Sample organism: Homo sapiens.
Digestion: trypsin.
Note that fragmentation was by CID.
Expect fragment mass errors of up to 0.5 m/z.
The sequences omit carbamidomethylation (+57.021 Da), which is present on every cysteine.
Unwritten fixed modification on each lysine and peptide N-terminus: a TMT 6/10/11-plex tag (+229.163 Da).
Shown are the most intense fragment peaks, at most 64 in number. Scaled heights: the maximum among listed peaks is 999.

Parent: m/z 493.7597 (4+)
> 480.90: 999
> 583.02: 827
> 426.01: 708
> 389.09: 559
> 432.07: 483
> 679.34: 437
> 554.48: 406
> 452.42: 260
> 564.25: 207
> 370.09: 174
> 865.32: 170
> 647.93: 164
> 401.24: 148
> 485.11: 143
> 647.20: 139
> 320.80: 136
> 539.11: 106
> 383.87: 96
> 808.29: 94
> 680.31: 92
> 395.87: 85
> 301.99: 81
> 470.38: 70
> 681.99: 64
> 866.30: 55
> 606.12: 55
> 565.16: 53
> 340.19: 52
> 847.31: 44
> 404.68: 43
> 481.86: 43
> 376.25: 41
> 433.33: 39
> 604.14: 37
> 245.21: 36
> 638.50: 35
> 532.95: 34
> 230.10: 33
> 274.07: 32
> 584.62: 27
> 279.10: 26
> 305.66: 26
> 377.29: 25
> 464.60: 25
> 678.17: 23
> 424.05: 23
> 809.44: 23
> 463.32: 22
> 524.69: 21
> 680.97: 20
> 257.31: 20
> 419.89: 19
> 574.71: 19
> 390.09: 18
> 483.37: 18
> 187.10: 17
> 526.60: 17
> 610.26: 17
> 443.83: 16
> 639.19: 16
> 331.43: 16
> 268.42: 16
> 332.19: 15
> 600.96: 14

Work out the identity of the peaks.
- 480.90: y6++
- 583.02: y8++
- 389.09: y8+++
- 432.07: y9+++
- 679.34: b4
- 554.48: y7++
- 452.42: y5++
- 564.25: b3
- 370.09: y7+++
- 865.32: b6
- 401.24: b2
- 647.20: y9++
- 320.80: y6+++
- 383.87: y4++
- 808.29: b5
- 680.31: b4 13C
- 681.99: b10++
- 866.30: b6 13C
- 565.16: b3 13C
- 847.31: b6-H2O
- 376.25: y1
- 433.33: b6++
- 305.66: y3++
- 809.44: b5 13C

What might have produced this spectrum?
- GNYDEGFGHRPHK	very strong

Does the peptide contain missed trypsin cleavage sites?
None present.

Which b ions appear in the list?
b2, b3, b4, b5, b6 and b10.